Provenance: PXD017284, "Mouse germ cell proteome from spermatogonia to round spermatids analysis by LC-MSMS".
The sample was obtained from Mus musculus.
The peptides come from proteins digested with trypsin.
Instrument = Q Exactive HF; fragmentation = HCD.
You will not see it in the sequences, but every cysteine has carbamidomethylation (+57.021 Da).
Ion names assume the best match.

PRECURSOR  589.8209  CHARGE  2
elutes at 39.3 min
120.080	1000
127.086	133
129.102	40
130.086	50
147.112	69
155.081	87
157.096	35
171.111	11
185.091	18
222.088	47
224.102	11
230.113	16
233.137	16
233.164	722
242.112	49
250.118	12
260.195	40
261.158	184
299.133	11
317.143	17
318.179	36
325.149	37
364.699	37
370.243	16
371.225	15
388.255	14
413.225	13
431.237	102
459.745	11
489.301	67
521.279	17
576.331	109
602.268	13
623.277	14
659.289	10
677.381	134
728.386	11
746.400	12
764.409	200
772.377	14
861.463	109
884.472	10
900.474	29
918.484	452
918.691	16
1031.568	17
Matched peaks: {"imm(F)": 120.080, "internal-GP-CO": 127.086, "y1-H2O+": 129.102, "y1-NH3+": 130.086, "y1+": 147.112, "internal-GP": 155.081, "internal-PS-CO": 157.096, "internal-LG": 171.111, "internal-PS": 185.091, "internal-GPS-H2O": 224.102, "internal-TQ": 230.113, "a2+": 233.164, "internal-GPS": 242.112, "y2+": 260.195, "b2+": 261.158, "internal-STQ-H2O": 299.133, "internal-STQ": 317.143, "b3+": 318.179, "y3-H2O+": 370.243, "y3-NH3+": 371.225, "y3+": 388.255, "y8++": 431.237, "y9++": 459.745, "y4+": 489.301, "y5+": 576.331, "y6+": 677.381, "y7-H2O+": 746.400, "y7+": 764.409, "y8+": 861.463, "y9-H2O+": 900.474, "y9+": 918.484, "y10+": 1031.568}
Sequence: FLGPSTSTQIK
P(correct): 0.99
Mods: none
Molecular formula: C53H87N13O17
Theoretical neutral mass: 1177.6343 Da
Precursor error: -6.0 ppm
Bond coverage: 10 of 10
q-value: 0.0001
Observed mass: 1177.627 Da